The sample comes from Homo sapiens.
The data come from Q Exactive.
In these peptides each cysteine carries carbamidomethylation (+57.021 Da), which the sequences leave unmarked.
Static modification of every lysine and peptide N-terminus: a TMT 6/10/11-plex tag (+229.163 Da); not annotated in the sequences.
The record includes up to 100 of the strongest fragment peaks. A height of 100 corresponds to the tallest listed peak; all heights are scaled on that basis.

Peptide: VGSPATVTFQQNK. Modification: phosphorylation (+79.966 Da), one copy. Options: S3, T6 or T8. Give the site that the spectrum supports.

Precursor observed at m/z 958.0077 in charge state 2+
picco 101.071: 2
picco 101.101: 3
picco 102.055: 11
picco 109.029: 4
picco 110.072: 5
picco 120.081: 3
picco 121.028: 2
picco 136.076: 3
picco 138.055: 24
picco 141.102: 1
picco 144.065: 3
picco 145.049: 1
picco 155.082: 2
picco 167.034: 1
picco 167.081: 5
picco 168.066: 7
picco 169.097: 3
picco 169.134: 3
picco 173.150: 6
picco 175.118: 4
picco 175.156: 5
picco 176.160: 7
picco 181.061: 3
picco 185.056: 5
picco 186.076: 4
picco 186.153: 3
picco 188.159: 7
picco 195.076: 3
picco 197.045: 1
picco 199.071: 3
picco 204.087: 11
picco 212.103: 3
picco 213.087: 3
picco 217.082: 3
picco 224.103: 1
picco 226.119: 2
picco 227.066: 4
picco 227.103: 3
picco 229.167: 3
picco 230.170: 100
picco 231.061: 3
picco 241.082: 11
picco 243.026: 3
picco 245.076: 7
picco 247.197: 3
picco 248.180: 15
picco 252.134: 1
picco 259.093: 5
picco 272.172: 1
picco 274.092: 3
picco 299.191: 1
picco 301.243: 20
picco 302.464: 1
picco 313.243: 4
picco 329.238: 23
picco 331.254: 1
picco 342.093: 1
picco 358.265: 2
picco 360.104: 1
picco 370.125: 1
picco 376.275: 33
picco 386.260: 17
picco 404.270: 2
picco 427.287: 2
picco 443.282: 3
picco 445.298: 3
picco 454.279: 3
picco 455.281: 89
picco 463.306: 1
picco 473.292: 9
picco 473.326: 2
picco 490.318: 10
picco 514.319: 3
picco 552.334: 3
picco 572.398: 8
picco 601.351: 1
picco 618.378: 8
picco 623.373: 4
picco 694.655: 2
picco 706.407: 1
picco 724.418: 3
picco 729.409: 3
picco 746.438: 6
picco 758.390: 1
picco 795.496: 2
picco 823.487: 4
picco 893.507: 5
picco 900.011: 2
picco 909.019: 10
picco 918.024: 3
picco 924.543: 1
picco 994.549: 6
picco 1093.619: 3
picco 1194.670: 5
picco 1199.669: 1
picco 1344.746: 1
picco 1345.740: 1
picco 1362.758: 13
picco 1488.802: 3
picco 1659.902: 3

Site = S3; peptide = VGS[+79.9663]PATVTFQQNK. On the basis of y8 at 1194.670 and y10 at 1362.758, the site that fits is S3, not T6. S3, not T8, is consistent with y6 at 994.549, y8 at 1194.670 and y10 at 1362.758.

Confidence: 99%
Fragment matches: 376.275 = y1 | 490.318 = y2 | 618.378 = y3 | 746.438 = y4 | 893.507 = y5 | 994.549 = y6 | 1093.619 = y7 | 1194.670 = y8 | 1362.758 = y10 | 329.238 = b1 | 386.260 = b2 | 473.292 = y2-NH3 | 601.351 = y3-NH3 | 729.409 = y4-NH3 | 1344.746 = y10-H2O | 1345.740 = y10-NH3 | 1488.802 = y12-H3PO4 | 455.281 = b3-H3PO4 | 552.334 = b4-H3PO4 | 623.373 = b5-H3PO4 | 724.418 = b6-H3PO4 | 823.487 = b7-H3PO4 | 924.543 = b8-H3PO4 | 1199.669 = b10-H3PO4 | 301.243 = a1 | 358.265 = a2 | 909.019 = precursor-H3PO4^2+ | 141.102 = PA-CO internal | 169.097 = PA internal | 101.071 = Q immonium | 120.081 = F immonium | 230.170 = cleaved tag